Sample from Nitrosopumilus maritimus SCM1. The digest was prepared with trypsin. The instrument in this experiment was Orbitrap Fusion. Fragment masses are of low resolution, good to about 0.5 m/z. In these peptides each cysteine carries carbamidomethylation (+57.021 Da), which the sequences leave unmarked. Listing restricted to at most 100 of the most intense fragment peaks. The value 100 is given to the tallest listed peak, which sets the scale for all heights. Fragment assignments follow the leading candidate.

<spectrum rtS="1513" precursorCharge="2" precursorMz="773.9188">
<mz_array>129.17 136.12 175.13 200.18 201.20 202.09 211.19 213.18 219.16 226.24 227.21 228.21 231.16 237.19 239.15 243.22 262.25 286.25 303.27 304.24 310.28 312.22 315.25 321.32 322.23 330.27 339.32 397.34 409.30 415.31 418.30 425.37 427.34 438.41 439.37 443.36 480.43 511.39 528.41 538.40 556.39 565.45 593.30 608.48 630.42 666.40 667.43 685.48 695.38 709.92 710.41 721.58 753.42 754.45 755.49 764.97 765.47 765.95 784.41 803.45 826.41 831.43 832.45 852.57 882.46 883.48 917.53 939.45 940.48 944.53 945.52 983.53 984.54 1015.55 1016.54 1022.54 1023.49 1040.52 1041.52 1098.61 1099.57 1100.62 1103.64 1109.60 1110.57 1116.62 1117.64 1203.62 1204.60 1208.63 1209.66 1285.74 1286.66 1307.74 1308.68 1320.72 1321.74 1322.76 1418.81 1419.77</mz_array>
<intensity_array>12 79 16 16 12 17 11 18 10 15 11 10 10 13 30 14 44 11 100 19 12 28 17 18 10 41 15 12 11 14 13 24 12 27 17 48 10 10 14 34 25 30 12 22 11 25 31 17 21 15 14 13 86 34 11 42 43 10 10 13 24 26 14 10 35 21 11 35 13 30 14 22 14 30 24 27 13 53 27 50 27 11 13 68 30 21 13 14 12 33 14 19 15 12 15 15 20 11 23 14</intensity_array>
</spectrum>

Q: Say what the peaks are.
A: 1109.60 (y11); 262.25 (y2); 764.97 (parent-H2O++); 939.45 (y9); 1208.63 (y12); 1110.57 (y11 iso1); 438.41 (b4); 826.41 (y8); 1418.81 (y14); 608.48 (b6); 695.38 (y7); 1321.74 (y13); 1285.74 (b13); 321.32 (b3-H2O); 175.13 (y1); 339.32 (b3); 226.24 (b2); 709.92 (y14++); 1286.66 (b13 iso1); 1209.66 (y12 iso1); 1419.77 (y14 iso1); 940.48 (y9 iso1); 721.58 (b7); 1322.76 (y13 iso1); 852.57 (b8)

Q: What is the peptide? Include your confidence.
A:
1. KPLVGIIMGSSSDSR (very high, 99%)